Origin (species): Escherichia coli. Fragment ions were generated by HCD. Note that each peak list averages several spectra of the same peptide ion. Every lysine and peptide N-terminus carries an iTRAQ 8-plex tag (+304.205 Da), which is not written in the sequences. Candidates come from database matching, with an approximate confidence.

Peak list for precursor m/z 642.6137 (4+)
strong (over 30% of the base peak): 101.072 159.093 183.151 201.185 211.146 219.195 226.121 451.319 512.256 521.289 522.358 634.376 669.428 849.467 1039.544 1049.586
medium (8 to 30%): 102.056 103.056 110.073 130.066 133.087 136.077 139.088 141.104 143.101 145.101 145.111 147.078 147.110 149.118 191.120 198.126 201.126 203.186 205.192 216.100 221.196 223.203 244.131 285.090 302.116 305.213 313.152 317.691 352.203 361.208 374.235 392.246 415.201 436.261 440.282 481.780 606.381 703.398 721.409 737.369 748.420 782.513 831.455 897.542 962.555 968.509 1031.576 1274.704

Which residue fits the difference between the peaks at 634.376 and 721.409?
It works out to 87.033, which fits serine (S) (residue mass 87.032).

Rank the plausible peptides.
SELSQLSPQPLWDIFAK
Confidence: confident, 99%

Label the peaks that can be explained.
101.072 (immonium Q), 102.056 (immonium E), 159.093 (immonium W), 183.151 (internal-PL-CO), 198.126 (internal-PQ-CO), 201.126 (internal-LS), 211.146 (internal-PL), 216.100 (internal-SQ), 226.121 (internal-PQ), 302.116 (internal-WD), 305.213 (whole tag), 313.152 (internal-SPQ), 392.246 (b1), 415.201 (internal-LWD), 436.261 (internal-PQPL), 451.319 (y1), 512.256 (internal-PLWD), 521.289 (b2), 522.358 (y2), 606.381 (a3), 634.376 (b3), 669.428 (y3), 703.398 (b4-H2O), 721.409 (b4), 737.369 (internal-PQPLWD), 782.513 (y4), 831.455 (b5-H2O), 849.467 (b5), 897.542 (y5), 962.555 (b6), 1031.576 (b7-H2O), 1049.586 (b7), 1274.704 (b9)

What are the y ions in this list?
y1, y2, y3, y4 and y5.